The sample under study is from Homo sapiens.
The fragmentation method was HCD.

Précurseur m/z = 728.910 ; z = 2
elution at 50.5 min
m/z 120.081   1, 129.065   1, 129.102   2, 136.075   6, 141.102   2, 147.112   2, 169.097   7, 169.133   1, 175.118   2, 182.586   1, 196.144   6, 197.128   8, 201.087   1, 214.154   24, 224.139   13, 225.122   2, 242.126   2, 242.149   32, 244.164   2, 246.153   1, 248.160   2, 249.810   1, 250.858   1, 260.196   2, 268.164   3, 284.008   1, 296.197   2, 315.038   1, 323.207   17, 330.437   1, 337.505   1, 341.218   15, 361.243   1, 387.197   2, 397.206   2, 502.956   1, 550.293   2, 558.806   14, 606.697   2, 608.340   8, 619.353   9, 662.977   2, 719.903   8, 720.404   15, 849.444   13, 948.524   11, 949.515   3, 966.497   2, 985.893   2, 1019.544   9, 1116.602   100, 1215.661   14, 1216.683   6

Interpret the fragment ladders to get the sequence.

With m/z 728.910 and charge 2+, the precursor has a neutral mass of 1455.805 Da.

y ladder from the C-terminus, baseline water + proton = 19.018:
y1 175.118: +156.100 = R
y2 246.153: +71.035 = A
y? 619.353: +373.200 = a stretch of undetermined residues
y? 720.404: +101.051 = T
y? 849.444: +129.040 = E
y? 948.524: +99.080 = V
y? 1019.544: +71.020 = A
y? 1116.602: +97.058 = P
y? 1215.661: +99.059 = V
The gap from the last y ion to the whole peptide (MH+) is 241.15, which corresponds to a gap, perhaps L/I + Q

From the N-terminus, the b series, with one proton (1.007) as its origin:
b2 242.149: +241.142 = a gap, perhaps L/I + Q
b3 341.218: +99.069 = V

Sequence with mass gaps: [241.142 Da]VPAVET[373.200 Da]AR.

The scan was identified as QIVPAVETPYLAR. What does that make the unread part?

Gap 241.142 -> QI (241.143)
Gap 373.200 -> PYL (373.200)
Peptide mass: 1455.809 Da (calculated).

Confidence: 0.99
What each peak is:
1116.602 y10
242.149 b2
214.154 a2
323.207 b3-H2O
341.218 b3
720.404 y6
1215.661 y11
558.806 y10 2+
849.444 y7
224.139 b2-H2O
948.524 y8
1019.544 y9
619.353 y5
719.903 prec-H2O 2+
608.340 y11 2+
197.128 int(VP)
169.097 int(PA)
136.075 imm. Y
268.164 int(VPA)
397.206 int(PAVE)
175.118 y1
550.293 y10-NH3 2+
141.102 int(PA-CO)
225.122 b2-NH3
246.153 y2
169.133 int(VP-CO)